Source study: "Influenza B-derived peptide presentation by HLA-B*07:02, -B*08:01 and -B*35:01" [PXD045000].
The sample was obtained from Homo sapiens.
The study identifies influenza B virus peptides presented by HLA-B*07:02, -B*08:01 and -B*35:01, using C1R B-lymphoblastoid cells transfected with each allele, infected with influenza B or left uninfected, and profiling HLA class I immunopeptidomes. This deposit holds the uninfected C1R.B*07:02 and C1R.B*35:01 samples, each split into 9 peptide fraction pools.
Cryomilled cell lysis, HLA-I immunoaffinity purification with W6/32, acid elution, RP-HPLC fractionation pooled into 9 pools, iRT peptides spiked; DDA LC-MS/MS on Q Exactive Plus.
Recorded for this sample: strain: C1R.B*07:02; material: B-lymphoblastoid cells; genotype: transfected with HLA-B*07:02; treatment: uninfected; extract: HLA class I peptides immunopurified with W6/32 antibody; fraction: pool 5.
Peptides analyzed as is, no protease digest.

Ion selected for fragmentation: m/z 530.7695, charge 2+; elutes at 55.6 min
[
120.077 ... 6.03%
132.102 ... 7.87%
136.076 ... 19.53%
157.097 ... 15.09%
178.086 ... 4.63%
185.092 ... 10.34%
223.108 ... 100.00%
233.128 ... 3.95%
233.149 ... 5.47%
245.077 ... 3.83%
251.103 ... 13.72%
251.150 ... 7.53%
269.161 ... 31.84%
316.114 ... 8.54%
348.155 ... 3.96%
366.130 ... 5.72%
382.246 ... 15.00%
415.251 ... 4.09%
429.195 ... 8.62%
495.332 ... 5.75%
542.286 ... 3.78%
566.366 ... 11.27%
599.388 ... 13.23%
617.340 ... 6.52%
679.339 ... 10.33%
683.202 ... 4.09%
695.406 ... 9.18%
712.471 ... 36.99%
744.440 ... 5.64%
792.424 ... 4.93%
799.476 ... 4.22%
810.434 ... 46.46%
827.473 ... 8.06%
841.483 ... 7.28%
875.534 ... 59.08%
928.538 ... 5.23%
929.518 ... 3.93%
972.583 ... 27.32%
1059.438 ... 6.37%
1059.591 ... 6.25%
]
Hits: {"SYDEAILHL": 0.99}
Elemental formula: C48H73N11O16
Calculated mass: 1059.5237 Da
Mass error: +0.7 ppm
Protein: Butyrophilin subfamily 2 member A1 (BTN2A1, Q7KYR7)
Location: 132-140
Protein's organism: Homo sapiens
Precursor neutral mass: 1059.524 Da
Residues whose order the peaks leave open: S1-Y2
Interpreted peaks:
223.11 a2+
810.43 y7+
269.16 y2+
136.08 immonium Y
382.25 y3+
251.10 b2+
566.37 y5+
695.41 y6+
429.20 internal DEAI
316.11 internal DEA
132.10 y1+
251.15 y2-H2O+
495.33 y4+
366.13 b3+
792.42 y7-H2O+
245.08 internal DE
Looks chimeric with: SPYLRPLTL/2 at m/z 530.31, with b2+ 185.09, y2+ 233.15, b3+ 348.16, y5+ 599.39, b5+ 617.34, y6+ 712.47, b7+ 827.47, y7+ 875.53, y8+ 972.58